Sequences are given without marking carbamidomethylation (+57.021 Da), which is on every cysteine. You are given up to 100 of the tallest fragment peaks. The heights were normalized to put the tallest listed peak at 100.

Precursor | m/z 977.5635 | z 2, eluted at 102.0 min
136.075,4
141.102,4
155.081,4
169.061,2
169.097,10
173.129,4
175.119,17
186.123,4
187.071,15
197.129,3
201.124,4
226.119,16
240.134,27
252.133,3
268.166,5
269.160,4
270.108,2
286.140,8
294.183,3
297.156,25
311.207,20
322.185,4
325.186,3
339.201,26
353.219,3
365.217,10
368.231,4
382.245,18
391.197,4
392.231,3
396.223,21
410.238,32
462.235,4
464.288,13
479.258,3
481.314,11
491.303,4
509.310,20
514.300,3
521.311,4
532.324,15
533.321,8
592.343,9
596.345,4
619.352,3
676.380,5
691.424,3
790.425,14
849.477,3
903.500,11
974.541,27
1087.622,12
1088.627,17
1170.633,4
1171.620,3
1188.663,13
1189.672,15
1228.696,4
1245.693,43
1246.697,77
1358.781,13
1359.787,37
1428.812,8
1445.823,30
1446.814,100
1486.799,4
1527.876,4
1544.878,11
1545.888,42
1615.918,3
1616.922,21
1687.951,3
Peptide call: LGPAAVSLGTIALNGSPIFR
Match confidence: 0.80
Competing matches: LGPAAVSLGTIAINGSPIFR (0.15)
Labelled peaks for the first candidate: y(1) = 175.119, GPA internal = 226.119, PAA internal = 240.134, b(3) = 268.166, GPAA internal = 297.156, a(4) = 311.207, y(2) = 322.185, b(4) = 339.201, a(5) = 382.245, b(5)-H2O = 392.231, b(5) = 410.238, a(6) = 481.314, b(6)-H2O = 491.303, b(6) = 509.310, y(4) = 532.324, b(7) = 596.345, y(5) = 619.352, y(6) = 676.380, b(8)-H2O = 691.424, y(7) = 790.425, b(10)-H2O = 849.477, y(8) = 903.500, y(9) = 974.541, y(10) = 1087.622, y(11) = 1188.663, y(11) M+1 = 1189.672, y(12) = 1245.693, y(13) = 1358.781, y(14)-NH3 = 1428.812, y(14) = 1445.823, y(15)-NH3 = 1527.876, y(15) = 1544.878, y(16) = 1615.918

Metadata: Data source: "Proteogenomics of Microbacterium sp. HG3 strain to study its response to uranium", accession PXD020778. In terms of species, the sample is from Microbacterium sp. The sample: strain: HG3. Enzymatic digestion was performed using trypsin. Note that the instrument was Q Exactive HF.